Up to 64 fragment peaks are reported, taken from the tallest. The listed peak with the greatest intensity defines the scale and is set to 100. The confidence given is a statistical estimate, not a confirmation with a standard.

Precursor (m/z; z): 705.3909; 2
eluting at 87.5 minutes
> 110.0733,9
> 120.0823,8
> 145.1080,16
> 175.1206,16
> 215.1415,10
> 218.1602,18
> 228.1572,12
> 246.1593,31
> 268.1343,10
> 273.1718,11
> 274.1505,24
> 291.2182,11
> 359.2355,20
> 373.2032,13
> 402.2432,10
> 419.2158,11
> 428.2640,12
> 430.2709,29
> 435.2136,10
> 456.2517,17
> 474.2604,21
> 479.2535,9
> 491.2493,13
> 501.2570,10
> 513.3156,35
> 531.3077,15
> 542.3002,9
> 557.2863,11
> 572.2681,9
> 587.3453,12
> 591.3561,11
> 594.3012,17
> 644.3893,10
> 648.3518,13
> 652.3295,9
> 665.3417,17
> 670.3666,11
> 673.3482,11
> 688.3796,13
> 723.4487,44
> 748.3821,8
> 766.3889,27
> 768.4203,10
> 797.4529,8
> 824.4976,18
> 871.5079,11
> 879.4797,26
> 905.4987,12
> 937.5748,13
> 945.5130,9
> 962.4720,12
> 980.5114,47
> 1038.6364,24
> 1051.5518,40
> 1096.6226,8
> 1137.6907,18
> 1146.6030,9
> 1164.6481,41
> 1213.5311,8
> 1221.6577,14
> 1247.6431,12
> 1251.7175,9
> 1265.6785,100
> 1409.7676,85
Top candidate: [iTRAQ4plex]-TLATLTATGNFR
Confidence in the match: secure
Mods: an iTRAQ 4-plex tag on the N-terminus
Mass error: -8.8 ppm
Intensity explained: 33%
Bond coverage: 8 of 11
Species: Acidithiobacillus ferrooxidans
Fragment annotation: y9 (980.5114) | y11 (1164.6481) | y10 (1051.5518) | b4-H2O (513.3156) | b1 (246.1593) | b3 (430.2709) | y7 (766.3889) | y8 (879.4797) | b2 (359.2355) | a1 (218.1602) | y5 (594.3012) | y6 (665.3417) | y1 (175.1206) | immonium F (120.0823) | y7-H2O (748.3821)

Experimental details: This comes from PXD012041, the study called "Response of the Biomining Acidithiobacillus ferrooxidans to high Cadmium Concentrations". The sample was sourced from Acidithiobacillus ferrooxidans ATCC 53993. Sample details: strain: ATCC 53993; material: cells; itraq mix: control (114), adapted to 100 mM CdSO4 (115), 60 min shock in 75 mM CdSO4 (116). Protein cleavage by trypsin. The spectra were recorded on TripleTOF 5600.